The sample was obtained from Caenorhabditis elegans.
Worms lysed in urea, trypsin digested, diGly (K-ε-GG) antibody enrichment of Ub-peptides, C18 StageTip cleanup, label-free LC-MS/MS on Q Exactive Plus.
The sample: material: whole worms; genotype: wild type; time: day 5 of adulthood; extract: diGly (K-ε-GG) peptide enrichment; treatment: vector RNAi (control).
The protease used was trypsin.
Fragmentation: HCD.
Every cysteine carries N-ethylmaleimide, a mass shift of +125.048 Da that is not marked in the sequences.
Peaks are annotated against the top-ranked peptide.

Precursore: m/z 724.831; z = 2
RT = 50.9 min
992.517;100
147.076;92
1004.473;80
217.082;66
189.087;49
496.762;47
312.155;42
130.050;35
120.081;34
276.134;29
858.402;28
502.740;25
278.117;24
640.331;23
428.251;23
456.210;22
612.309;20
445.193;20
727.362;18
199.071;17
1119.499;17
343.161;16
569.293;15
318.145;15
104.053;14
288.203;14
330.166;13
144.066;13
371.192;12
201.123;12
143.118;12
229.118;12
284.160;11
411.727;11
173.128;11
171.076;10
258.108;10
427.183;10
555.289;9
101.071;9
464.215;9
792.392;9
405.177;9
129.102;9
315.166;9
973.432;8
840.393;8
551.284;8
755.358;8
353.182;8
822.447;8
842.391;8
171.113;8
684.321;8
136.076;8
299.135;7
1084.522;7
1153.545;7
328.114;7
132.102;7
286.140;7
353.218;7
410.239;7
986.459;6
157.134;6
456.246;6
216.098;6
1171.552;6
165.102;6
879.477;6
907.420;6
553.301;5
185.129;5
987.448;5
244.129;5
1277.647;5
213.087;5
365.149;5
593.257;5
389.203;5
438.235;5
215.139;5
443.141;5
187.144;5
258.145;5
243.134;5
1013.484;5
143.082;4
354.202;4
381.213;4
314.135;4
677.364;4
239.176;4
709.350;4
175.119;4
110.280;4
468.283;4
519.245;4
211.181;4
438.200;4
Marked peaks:
- 147.076: y1 +Q
- 278.117: y2 +M
- 365.149: y3 +S
- 677.364: y6 +KLA
- 792.392: y7 +D
- 907.420: y8 +D
- 1004.473: y9 +P
- 502.740: y9(2+)
- 1119.499: y10 +D
- 217.082: b2 +DT
- 330.166: b3 +L
- 445.193: b4 +D
- 1013.484: b9
- 1084.522: b10 +A
- 1171.552: b11 +S
- 130.050: y1-NH3
- 986.459: y9-H2O
- 987.448: y9-NH3
- 199.071: b2-H2O
- 312.155: b3-H2O
- 427.183: b4-H2O
- 1153.545: b11-H2O
- 189.087: a2
- 157.134: int(LA-CO)
- 185.129: int(LA)
- 187.144: int(TL-CO)
- 201.123: int(LD-CO)
- 213.087: int(DP)
- 215.139: int(TL)
- 229.118: int(LD)
- 244.129: int(DK)
- 328.114: int(DPD)
- 428.251: int(DKLA)
- 443.141: int(DPDD)
- 456.210: int(PDDK)
- 569.293: int(PDDKL)
- 640.331: int(PDDKLA)
- 101.071: immonium Q
- 104.053: immonium M
Sequence: DTLDPDDKLASMQ
P(correct): 0.99
Runners-up: none
Calculated mass: 1447.6501 Da; Share of listed intensity explained: 52%; Backbone bonds with an ion: 10 of 12; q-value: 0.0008; Protein: Transthyretin-like protein 15 (ttr-15, Q22288); Residues: 47-59; Protein's organism: Caenorhabditis elegans; Neutral mass: 1447.647 Da; Peptide ends: one end was not made by the enzyme; Order not shown by the fragments: D1-T2, K8-L9